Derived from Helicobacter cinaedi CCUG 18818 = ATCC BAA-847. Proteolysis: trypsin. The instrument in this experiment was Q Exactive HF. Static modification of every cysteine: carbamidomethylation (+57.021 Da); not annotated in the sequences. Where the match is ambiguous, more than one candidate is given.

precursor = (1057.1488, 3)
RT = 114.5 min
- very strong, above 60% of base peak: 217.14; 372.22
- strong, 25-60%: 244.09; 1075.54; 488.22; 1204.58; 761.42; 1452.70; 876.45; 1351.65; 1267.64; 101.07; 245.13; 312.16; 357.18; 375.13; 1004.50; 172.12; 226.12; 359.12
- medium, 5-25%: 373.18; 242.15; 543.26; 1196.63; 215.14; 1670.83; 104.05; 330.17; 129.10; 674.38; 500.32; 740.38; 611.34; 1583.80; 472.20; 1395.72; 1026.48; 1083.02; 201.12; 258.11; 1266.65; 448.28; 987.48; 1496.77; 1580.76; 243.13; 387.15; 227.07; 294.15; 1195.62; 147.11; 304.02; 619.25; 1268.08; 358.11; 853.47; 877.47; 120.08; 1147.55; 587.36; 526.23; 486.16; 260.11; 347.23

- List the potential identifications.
  MLQDMQEELNEDLQTFEAQDSSSKPQK (prob. 99%)

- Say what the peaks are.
  y1 at 147.11, y3 at 372.22, y4 at 500.32, y5 at 587.36, y6 at 674.38, y7 at 761.42, y9 at 1004.50, y10 at 1075.54, y11 at 1204.58, y12 at 1351.65, y13 at 1452.70, y14 at 1580.76, y18^2 at 1026.48, y19^2 at 1083.02, y20^2 at 1147.55, b2 at 245.13, b4 at 488.22, b5 at 619.25, y1-18 at 129.10, y4-17^2 at 242.15, y9-17 at 987.48, a2 at 217.14, int. PQ at 226.12, int. QD at 244.09, int. QE at 258.11, int. MQ at 260.11, int. LQD at 357.18, int. NED at 359.12, int. QDM at 375.13, int. QEE at 387.15, int. LNED at 472.20, immonium Q at 101.07, immonium M at 104.05, immonium F at 120.08
Probable co-eluting peptide: ELSLSSTQADNLLEYTSIK, charge 2, m/z 1056.54; its peaks: b2 at 243.13, b3 at 330.17, y3 at 347.23, y4 at 448.28, y5 at 611.34, y6 at 740.38, y10 at 1195.62, y11 at 1266.65